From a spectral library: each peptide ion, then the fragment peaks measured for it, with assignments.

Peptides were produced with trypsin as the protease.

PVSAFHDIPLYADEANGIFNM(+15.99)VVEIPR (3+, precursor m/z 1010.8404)
102.055   40 = Imm-E,
110.072   34 = Imm-H,
120.081   48 = Imm-F,
129.102   62,
136.076   61 = Imm-Y,
155.094   34,
159.087   32,
174.157   71,
175.111   36,
183.142   48,
186.123   178,
199.082   47,
201.122   63,
214.120   79,
233.151   40,
272.172   204 = y2,
284.132   127,
369.217   34,
385.257   70 = y3,
397.197   140,
482.751   33 = b9++,
496.266   100,
505.329   53,
514.299   101 = y4,
517.366   66,
560.277   44,
610.316   60,
613.369   79 = y5,
625.320   101,
639.329   32 = b6,
671.312   30,
709.392   64,
754.351   103 = b7,
807.424   52,
825.424   42,
839.434   74,
845.428   43,
863.414   33,
867.436   291 = b8,
873.419   55,
878.437   37,
890.429   60 = b17-H2O++,
919.432   45,
932.477   66,
950.491   32,
956.490   37 = y8-NH3,
964.475   95,
973.517   101 = y8,
1020.545   44,
1038.558   45,
1044.528   41,
1056.585   174 = y9-CH4SO,
1077.575   151 = b10,
1103.570   42 = y9-NH3,
1120.583   228 = y9,
1240.637   72 = b11,
1259.540   34,
1290.675   56 = y11,
1377.634   45,
1426.708   58 = b13,
1797.838   136 = b17,
1906.961   38,
2002.042   78,
2019.078   999
Confidence in the match: high

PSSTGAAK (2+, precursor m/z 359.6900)
102.055   23,
112.083   11,
116.071   24,
120.080   22,
129.100   252,
130.085   146 = y1-NH3,
136.075   45,
147.113   216 = y1,
157.097   220 = a2,
159.080   17,
167.081   31 = b2-H2O,
171.077   11 = internal ST-H2O,
175.118   26,
183.130   10,
185.093   124 = b2,
189.089   14 = internal ST,
200.132   35,
218.150   136 = y2,
219.137   66,
228.098   16,
230.096   82,
244.154   16,
246.146   25,
254.126   45,
272.124   25 = b3,
277.166   15,
289.182   49,
299.135   18,
301.153   16 = internal TGAA,
317.153   40,
329.180   19 = y4-NH3,
346.208   91 = y4,
368.155   31,
386.168   39,
404.178   38,
430.192   25 = b5,
439.196   28,
447.259   92 = y5,
465.208   21,
473.236   23 = a6,
483.217   19 = b6-H2O,
486.268   91,
501.230   32 = b6,
515.218   12,
534.288   324 = y6,
544.274   23,
585.298   30,
603.309   74 = y7-H2O,
621.320   999 = y7,
631.303   30,
700.346   23,
718.369   261 = prec
Confidence in the match: high